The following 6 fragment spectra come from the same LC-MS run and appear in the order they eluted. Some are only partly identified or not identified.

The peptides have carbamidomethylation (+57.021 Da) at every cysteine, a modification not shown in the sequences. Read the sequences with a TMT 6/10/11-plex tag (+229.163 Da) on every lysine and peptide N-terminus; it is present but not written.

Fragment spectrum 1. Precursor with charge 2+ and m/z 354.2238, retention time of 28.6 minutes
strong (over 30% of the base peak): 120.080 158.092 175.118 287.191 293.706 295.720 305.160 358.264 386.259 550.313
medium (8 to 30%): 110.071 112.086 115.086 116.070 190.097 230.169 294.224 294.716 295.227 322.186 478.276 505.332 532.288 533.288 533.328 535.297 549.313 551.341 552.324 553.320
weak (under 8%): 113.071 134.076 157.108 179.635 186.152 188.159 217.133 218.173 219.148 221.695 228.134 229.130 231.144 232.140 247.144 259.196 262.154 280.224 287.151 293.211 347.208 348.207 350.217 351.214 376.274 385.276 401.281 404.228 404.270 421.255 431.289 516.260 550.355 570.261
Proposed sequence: unassigned

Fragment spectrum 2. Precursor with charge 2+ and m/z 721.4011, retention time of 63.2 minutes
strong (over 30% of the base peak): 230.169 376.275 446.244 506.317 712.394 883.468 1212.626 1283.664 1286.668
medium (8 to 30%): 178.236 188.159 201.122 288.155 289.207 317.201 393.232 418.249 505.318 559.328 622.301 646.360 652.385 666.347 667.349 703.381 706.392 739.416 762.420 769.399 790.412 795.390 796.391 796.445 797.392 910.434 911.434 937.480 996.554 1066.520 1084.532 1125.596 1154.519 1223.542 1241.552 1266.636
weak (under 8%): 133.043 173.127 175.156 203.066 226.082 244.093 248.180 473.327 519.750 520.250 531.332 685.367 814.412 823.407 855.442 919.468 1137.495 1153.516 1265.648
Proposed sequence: SELSGSFEK
Confidence in the match: confident, 99%
Calculated mass: 1440.7866 Da
Bond coverage: 8 of 8
Protein: Annexin (ANXA13, A0ABI7YC11)
Peak assignments: 376.275 (y1), 505.318 (y2), 652.385 (y3), 739.416 (y4), 796.445 (y5), 883.468 (y6), 996.554 (y7), 1125.596 (y8), 317.201 (b1), 446.244 (b2), 559.328 (b3), 646.360 (b4), 703.381 (b5), 790.412 (b6), 937.480 (b7), 1066.520 (b8), 685.367 (b5-H2O), 919.468 (b7-H2O), 289.207 (a1), 418.249 (a2), 531.332 (a3), 762.420 (a6), 712.394 (p-H2O^2+), 230.169 (intact tag)

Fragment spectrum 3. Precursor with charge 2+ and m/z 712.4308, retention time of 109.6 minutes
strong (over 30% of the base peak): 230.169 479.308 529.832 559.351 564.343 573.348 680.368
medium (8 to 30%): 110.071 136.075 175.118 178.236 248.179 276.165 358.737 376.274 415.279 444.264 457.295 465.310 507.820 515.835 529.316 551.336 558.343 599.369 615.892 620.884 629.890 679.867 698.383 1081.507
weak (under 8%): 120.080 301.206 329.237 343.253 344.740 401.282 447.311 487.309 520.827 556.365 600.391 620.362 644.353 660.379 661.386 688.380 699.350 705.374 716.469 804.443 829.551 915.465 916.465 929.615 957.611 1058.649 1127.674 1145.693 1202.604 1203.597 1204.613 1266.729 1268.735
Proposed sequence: not identified

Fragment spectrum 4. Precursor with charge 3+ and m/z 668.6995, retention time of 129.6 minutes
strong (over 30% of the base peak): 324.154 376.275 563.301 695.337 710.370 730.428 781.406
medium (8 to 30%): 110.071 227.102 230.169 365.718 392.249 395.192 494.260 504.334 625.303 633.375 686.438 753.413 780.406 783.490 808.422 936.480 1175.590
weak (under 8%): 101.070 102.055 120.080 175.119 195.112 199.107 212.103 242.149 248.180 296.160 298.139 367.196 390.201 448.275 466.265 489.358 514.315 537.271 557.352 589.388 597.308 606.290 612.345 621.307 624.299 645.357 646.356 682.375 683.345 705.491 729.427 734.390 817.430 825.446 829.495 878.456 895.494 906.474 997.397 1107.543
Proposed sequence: AFDFAPPEAVPEQK
Confidence in the match: confident, 99%
Calculated mass: 2003.0770 Da
Bond coverage: 10 of 13
Protein: Phosphoglucomutase 2 (PGM2, A0ABI7YVM4)
Peak assignments: 376.275 (y1), 504.334 (y2), 633.375 (y3), 730.428 (y4), 365.718 (y4^2+), 829.495 (y5), 612.345 (y9^2+), 448.275 (b2), 563.301 (b3), 710.370 (b4), 781.406 (b5), 878.456 (b6), 1175.590 (b9), 682.375 (a4), 753.413 (a5), 195.112 (internal-PP), 199.107 (internal-PE-CO), 227.102 (internal-PE), 298.139 (internal-PEA), 324.154 (internal-PPE), 395.192 (internal-APPE), 494.260 (internal-PPEAV), 101.070 (immonium Q), 102.055 (immonium E), 120.080 (immonium F), 230.169 (intact tag)

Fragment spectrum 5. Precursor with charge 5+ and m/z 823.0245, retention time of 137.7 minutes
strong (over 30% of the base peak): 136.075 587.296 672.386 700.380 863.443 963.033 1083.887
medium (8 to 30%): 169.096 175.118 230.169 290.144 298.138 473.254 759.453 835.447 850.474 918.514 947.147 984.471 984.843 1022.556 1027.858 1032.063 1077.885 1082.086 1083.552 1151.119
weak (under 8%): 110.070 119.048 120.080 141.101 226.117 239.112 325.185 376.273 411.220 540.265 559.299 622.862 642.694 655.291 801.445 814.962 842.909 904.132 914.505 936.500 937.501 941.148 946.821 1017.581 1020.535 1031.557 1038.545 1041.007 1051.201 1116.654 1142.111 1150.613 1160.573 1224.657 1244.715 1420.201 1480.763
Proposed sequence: GGENIYPAELEDFFHTHPQVQEVQVVGVKDDR
Confidence in the match: confident, 99%
Calculated mass: 4110.0853 Da
Bond coverage: 18 of 31
Protein: Medium-chain acyl-CoA ligase ACSF2, mitochondrial (ACSF2, A0ABI8ADC0)
Peak assignments: 175.118 (y1), 290.144 (y2), 918.514 (y6), 1017.581 (y7), 1116.654 (y8), 1244.715 (y9), 622.862 (y9^2+), 850.474 (y13^2+), 914.505 (y14^2+), 963.033 (y15^2+), 1082.086 (y17^2+), 1150.613 (y18^2+), 946.821 (y22^3+), 1051.201 (y25^3+), 1083.552 (y26^3+), 473.254 (b3), 587.296 (b4), 700.380 (b5), 863.443 (b6), 1160.573 (b9), 1022.556 (y16-H2O^2+), 1142.111 (y18-NH3^2+), 559.299 (a4), 672.386 (a5), 835.447 (a6), 141.101 (internal-PA-CO), 169.096 (internal-PA), 226.117 (internal-PQ), 239.112 (internal-HT), 298.138 (internal-PAE), 325.185 (internal-PQV), 411.220 (internal-PAEL), 540.265 (internal-PAELE), 655.291 (internal-PAELED), 110.070 (immonium H), 120.080 (immonium F), 136.075 (immonium Y), 230.169 (intact tag), 947.147 (y22^3+ 13C), 1151.119 (y18^2+ 13C)

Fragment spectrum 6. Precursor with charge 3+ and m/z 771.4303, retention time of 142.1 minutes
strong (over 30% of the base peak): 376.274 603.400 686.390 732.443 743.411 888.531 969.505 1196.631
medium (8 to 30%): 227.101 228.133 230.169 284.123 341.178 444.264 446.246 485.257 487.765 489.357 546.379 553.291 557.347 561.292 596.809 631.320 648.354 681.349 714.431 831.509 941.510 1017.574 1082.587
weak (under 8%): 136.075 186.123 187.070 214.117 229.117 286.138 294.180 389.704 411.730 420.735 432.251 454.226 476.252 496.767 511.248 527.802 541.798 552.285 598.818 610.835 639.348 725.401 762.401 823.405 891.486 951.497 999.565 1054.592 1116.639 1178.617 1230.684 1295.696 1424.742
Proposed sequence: VDIEGPEINVEGVEGGLK
Confidence in the match: confident, 99%
Calculated mass: 2311.2677 Da
Bond coverage: 15 of 17
Protein: AHNAK nucleoprotein (AHNAK, A0ABI8ARF9)
Peak assignments: 376.274 (y1), 489.357 (y2), 546.379 (y3), 603.400 (y4), 732.443 (y5), 831.509 (y6), 888.531 (y7), 1017.574 (y8), 1116.639 (y9), 1230.684 (y10), 444.264 (b2), 557.347 (b3), 686.390 (b4), 743.411 (b5), 969.505 (b7), 1082.587 (b8), 1196.631 (b9), 1295.696 (b10), 1424.742 (b11), 714.431 (y5-H2O), 999.565 (y8-H2O), 725.401 (b5-H2O), 951.497 (b7-H2O), 1178.617 (b9-H2O), 941.510 (a7), 1054.592 (a8), 186.123 (internal-NV-CO), 187.070 (internal-EG), 214.117 (internal-NV), 227.101 (internal-PE), 228.133 (internal-IN), 229.117 (internal-DI), 284.123 (internal-EGP), 286.138 (internal-VEG), 454.226 (internal-PEIN), 230.169 (intact tag)

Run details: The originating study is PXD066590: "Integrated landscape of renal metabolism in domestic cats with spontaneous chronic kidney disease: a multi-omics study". Sample origin: Felis catus. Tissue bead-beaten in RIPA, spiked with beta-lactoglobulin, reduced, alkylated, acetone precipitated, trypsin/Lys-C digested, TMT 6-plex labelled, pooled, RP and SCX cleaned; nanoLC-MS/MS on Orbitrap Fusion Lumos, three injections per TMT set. Sample conditions: material: kidney cortex. Proteins were cut into peptides with trypsin. Which instrument? Orbitrap Fusion Lumos.